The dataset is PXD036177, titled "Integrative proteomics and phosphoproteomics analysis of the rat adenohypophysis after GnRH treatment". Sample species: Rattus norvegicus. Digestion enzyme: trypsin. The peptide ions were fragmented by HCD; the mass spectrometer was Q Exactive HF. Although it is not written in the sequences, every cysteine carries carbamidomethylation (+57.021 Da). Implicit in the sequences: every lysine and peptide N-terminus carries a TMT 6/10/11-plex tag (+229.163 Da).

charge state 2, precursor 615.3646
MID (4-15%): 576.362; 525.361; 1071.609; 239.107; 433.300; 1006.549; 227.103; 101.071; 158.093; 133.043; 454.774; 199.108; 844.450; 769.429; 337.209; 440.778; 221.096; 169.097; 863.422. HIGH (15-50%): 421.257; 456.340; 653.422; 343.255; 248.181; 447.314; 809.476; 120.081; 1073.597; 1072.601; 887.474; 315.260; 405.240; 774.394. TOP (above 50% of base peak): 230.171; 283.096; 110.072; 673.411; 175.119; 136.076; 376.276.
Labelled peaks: 175.12 -> y1; 421.26 -> y3; 774.39 -> y6; 887.47 -> y7; 343.26 -> b1; 456.34 -> b2; 809.48 -> b5; 405.24 -> b5^2; 454.77 -> b6^2; 158.09 -> y1-17; 315.26 -> a1; 110.07 -> imm H; 120.08 -> imm F; 230.17 -> whole tag
Best hit: IIHTDVFR
P(correct): 0.99
Modified residues: only the fixed ones
Share of listed intensity explained: 46%
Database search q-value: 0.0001
Taxon: Rattus norvegicus
Precursor neutral mass: 1228.715 Da
Residues whose order the peaks leave open: H3-D5